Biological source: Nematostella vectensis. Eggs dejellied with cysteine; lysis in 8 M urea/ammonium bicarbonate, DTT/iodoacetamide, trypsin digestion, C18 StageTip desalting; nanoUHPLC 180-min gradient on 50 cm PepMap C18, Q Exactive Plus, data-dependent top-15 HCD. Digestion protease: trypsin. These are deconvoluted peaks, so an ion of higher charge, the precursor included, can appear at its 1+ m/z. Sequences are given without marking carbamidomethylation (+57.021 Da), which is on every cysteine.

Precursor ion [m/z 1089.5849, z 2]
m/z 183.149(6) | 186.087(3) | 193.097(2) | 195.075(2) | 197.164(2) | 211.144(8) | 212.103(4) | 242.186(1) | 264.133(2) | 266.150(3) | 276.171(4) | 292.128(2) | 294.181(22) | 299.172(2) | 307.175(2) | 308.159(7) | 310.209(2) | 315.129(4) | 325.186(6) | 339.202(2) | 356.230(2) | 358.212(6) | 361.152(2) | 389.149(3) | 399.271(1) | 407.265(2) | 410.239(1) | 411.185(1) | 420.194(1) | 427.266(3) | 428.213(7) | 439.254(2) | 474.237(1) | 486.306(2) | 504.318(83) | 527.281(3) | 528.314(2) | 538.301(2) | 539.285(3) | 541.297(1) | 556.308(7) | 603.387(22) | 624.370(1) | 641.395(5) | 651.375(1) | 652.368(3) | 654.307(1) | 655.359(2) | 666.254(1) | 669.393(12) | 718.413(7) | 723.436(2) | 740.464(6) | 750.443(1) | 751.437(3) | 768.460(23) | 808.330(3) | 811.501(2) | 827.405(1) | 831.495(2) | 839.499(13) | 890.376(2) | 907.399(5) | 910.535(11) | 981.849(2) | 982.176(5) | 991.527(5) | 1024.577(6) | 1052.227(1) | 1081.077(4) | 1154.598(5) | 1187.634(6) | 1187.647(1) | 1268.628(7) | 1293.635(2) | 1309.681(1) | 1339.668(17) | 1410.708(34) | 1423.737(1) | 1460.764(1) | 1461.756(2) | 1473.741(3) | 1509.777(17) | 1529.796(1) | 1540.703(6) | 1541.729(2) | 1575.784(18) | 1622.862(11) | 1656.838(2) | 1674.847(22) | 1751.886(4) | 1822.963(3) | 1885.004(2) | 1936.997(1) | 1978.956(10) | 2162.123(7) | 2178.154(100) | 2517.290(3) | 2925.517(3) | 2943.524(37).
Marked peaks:
2178.154,parent
504.318,y4
1410.708,y12
768.460,b7
294.181,y2
603.387,y5
1674.847,b15
1575.784,b14
1339.668,y11
1509.777,y13
839.499,b8
669.393,b6
1622.862,y14
910.535,b9
211.144,internal PI
428.213,internal LNAE
556.308,b5
718.413,y6
1268.628,y10
183.149,internal PI-CO
358.212,internal PIF
1024.577,b10
740.464,a7
991.527,y8
641.395,a6
1154.598,y9
1081.077,parent-NH3++
315.129,internal NAE
276.171,y2-H2O
186.087,internal NA
751.437,b7-NH3
427.266,b4
652.368,b6-NH3
389.149,internal CID
539.285,b5-NH3
356.230,b3
1885.004,b17
1656.838,b15-H2O
831.495,y7
299.172,internal LNA
528.314,a5
486.306,y4-H2O
339.202,b3-NH3
407.265,y3
538.301,b5-H2O
1461.756,b13 isotope
811.501,a8
1460.764,b13
1187.647,b11
399.271,a4
1936.997,y17
651.375,b6-H2O
242.186,b2
410.239,b4-NH3
Leading candidate: KLNAELVAANYCIDVPIFK
Probability: 0.99
PTMs: only the fixed ones
Theoretical neutral mass: 2177.1555 Da
Precursor mass error: -0.1 ppm
Matched intensity: 77%
Bonds covered: 16 of 18
From protein: K Homology domain-containing protein (NEMVEDRAFT_v1g211503, A7SFJ6)
Organism: Nematostella vectensis
Measured neutral mass: 2177.155 Da
Order taken from the database: K1-L2, F18-K19